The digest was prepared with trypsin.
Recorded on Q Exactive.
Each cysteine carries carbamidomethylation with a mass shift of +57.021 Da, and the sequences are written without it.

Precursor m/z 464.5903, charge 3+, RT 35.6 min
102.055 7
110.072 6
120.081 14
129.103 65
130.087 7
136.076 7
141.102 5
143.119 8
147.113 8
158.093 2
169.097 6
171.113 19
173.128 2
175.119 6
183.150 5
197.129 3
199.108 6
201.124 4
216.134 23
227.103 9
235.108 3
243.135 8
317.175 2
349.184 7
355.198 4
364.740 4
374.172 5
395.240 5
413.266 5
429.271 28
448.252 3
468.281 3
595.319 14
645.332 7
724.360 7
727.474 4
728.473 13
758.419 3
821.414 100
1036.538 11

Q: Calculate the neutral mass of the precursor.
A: It comes to 1390.749 Da, via (m/z − 1.00728) × 3.

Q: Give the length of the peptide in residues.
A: Residues: 12.

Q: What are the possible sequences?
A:
  IEISKPEFVSSR (confidence 0.99)

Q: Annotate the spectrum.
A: 175.119 y1+, 349.184 y3+, 448.252 y4+, 595.319 y5+, 724.360 y6+, 821.414 y7+, 1036.538 y9+, 243.135 b2+, 158.093 y1-NH3+, 355.198 int(KPE), 374.172 int(PEF), 102.055 immonium E, 120.081 immonium F